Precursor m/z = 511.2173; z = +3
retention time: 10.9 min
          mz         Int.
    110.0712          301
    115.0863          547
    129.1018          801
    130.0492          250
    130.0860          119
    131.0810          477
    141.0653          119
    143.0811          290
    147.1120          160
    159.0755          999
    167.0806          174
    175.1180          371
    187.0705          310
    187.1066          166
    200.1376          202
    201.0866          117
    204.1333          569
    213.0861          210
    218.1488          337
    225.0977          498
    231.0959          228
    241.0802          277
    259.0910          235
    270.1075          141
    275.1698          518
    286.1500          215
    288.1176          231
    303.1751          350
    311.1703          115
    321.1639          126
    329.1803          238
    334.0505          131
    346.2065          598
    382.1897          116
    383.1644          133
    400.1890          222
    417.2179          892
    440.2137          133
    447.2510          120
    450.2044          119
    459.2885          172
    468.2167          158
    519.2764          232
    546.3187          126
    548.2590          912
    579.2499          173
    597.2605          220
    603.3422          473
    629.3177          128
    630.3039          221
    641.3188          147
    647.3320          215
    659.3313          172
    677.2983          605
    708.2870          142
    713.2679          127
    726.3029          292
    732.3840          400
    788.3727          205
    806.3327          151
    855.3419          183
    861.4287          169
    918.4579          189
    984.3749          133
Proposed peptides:
1) AASHTEEEEMNQR - high, 99%
Formula: C59H94N20O26S; Error: -4.4 ppm; Share of listed intensity explained: 35%; Backbone bonds with an ion: 9 of 12; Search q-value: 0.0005; Neutral mass: 1530.630 Da; Order not fixed by the main ion series: S3-T5
Peak identities:
| m/z | ion |
|---|---|
| 110.0712 | H immonium |
| 115.0863 | a2 |
| 143.0811 | b2 |
| 175.1180 | y1 |
| 286.1500 | y2-NH3 |
| 303.1751 | y2 |
| 400.1890 | y3-NH3 |
| 417.2179 | y3 |
| 450.2044 | b5-H2O |
| 468.2167 | b5 |
| 548.2590 | y4 |
| 579.2499 | b6-H2O |
| 597.2605 | b6 |
| 677.2983 | y5 |
| 708.2870 | b7-H2O |
| 726.3029 | b7 |
| 806.3327 | y6 |
| 855.3419 | b8 |
| 984.3749 | b9 |
Apparently also in the isolation window: KAETQTEVQTAEAK, 3+, precursor 511.93. Ions: y1 147.1120, b2 200.1376, y2 218.1488, b3 329.1803, y5 519.2764, y6 647.3320, b6 659.3313, b7 788.3727

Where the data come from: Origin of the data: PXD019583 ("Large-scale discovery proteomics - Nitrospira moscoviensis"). Organism of origin: Nitrospira moscoviensis. The sample: run type: fraction series; strain: M-1; genome: NZ_CP011801.1; material: cells; medium: NOB mineral salts medium with nitrite; setting: membrane bioreactor, steady state; extract: soluble protein fraction, high pH reversed-phase fractionated; fraction: high pH fraction 1. Cleaved with trypsin. Spectra were acquired on Q Exactive.